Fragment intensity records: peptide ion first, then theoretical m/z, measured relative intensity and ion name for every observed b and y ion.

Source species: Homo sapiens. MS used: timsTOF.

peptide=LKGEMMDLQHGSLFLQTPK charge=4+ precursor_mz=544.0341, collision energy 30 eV
(242.186, 0.26)[b2] (244.166, 0.37)[y2] (345.213, 0.48)[y3] (367.216, 0.40)[y6++] (403.183, 0.12)[b7++] (428.250, 0.58)[b4] (467.274, 0.41)[y8++] (473.272, 0.64)[y4]
(559.291, 0.20)[b5] (586.356, 1.00)[y5] (592.284, 0.24)[b10++] (620.794, 0.23)[b11++] (628.343, 0.29)[y11++] (664.310, 0.60)[b12++] (690.331, 1.00)[b6] (720.852, 0.44)[b13++]
(733.424, 0.32)[y6] (742.399, 0.69)[y13++] (794.387, 0.30)[b14++] (805.358, 0.17)[b7] (807.919, 0.43)[y14++] (846.508, 0.24)[y7] (873.439, 0.29)[y15++] (933.540, 0.19)[y8]
(990.562, 0.27)[y9] (1046.501, 0.18)[b9] (1127.621, 0.20)[y10]

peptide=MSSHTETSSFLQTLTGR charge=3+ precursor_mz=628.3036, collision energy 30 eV
(333.188, 0.21)[y3] (387.658, 0.44)[b7++] (446.272, 0.57)[y4] (474.690, 0.20)[b9++] (547.320, 1.00)[y5] (675.378, 0.63)[y6] (774.309, 0.32)[b7] (775.861, 0.30)[b14++]
(788.462, 0.32)[y7] (861.341, 0.33)[b8] (935.531, 0.15)[y8] (948.373, 0.20)[b9] (1095.441, 0.35)[b10] (1208.525, 0.13)[b11]

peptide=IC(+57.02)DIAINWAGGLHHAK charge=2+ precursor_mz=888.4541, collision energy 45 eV
(274.122, 1.00)[b2] (355.209, 0.85)[y3] (389.149, 0.86)[b3] (502.233, 0.56)[b4] (719.395, 0.54)[y7] (986.476, 0.50)[b8] (1274.675, 0.46)[y12]

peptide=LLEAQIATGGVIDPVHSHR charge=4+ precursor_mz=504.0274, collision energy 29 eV
(356.218, 0.55)[b3] (424.212, 0.29)[y7++] (536.269, 0.66)[y4] (555.314, 0.14)[b5] (558.799, 0.52)[y10++] (587.310, 0.61)[y11++] (637.834, 0.80)[y12++] (668.398, 0.42)[b6]
(732.390, 1.00)[y6] (847.417, 0.45)[y7] (960.501, 0.59)[y8]

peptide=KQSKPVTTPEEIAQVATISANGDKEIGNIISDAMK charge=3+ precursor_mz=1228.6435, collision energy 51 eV
(349.190, 0.45)[y3] (472.288, 1.00)[b4] (551.249, 0.45)[y5] (664.333, 0.33)[y6] (745.880, 0.57)[y14++] (769.415, 0.36)[b14++] (818.949, 0.37)[b15++] (870.504, 0.19)[b8]
(948.482, 0.25)[y9] (961.533, 0.32)[b18++] (1005.049, 0.32)[b19++] (1490.752, 0.29)[y14]

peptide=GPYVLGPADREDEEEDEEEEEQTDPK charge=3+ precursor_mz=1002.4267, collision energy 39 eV
(244.166, 0.32)[y2] (318.145, 1.00)[b3] (417.213, 0.27)[b4] (530.297, 0.49)[b5] (588.299, 0.77)[y5] (684.372, 0.37)[b7] (717.341, 0.58)[y6] (764.849, 0.54)[b14++]
(803.816, 0.60)[y13++] (829.371, 0.58)[b15++] (846.384, 0.43)[y7] (886.884, 0.48)[b16++] (951.405, 0.69)[b17++] (975.427, 0.67)[y8] (1080.448, 0.70)[b19++] (1104.469, 0.31)[y9]
(1209.491, 0.33)[b21++] (1209.981, 0.53)[y20++] (1238.491, 0.43)[y21++] (1295.033, 0.64)[y22++] (1381.557, 0.62)[b24++]

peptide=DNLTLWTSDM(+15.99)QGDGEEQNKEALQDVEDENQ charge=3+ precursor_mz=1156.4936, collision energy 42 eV
(261.119, 0.46)[y2] (343.161, 0.38)[b3] (390.162, 0.60)[y3] (444.209, 0.92)[b4] (505.189, 0.94)[y4] (557.293, 0.54)[b5] (634.231, 0.59)[y5] (733.300, 0.80)[y6]
(743.372, 0.78)[b6] (766.347, 1.00)[y13++] (844.420, 0.23)[b7] (848.327, 0.68)[y7] (931.452, 0.60)[b8] (959.419, 0.51)[y16++] (976.385, 0.42)[y8] (1046.479, 0.31)[b9]
(1073.954, 0.53)[y19++] (1089.469, 0.49)[y9] (1137.983, 0.88)[y20++] (1154.487, 0.72)[b20++] (1160.507, 0.70)[y10] (1190.006, 0.53)[b21++] (1246.548, 0.14)[b22++] (1289.549, 0.34)[y11]
(1312.531, 0.90)[y23++] (1363.054, 0.81)[y24++] (1417.625, 0.46)[b25++] (1417.644, 0.48)[y12] (1512.636, 0.25)[y26++]

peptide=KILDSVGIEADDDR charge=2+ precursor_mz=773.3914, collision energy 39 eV
(175.119, 0.47)[y1] (242.186, 0.42)[b2] (290.146, 0.56)[y2] (355.270, 0.24)[b3] (405.173, 0.43)[y3] (470.297, 0.74)[b4] (520.200, 0.32)[y4] (557.329, 0.41)[b5]
(591.237, 1.00)[y5] (656.398, 0.58)[b6] (713.419, 0.38)[b7] (720.279, 0.39)[y6] (826.503, 0.19)[b8] (833.364, 0.34)[y7] (890.385, 0.67)[y8] (955.546, 0.19)[b9]
(989.453, 0.55)[y9] (1076.485, 0.63)[y10] (1191.512, 0.33)[y11] (1256.637, 0.24)[b12] (1304.596, 0.32)[y12] (1371.664, 0.19)[b13] (1417.681, 0.22)[y13]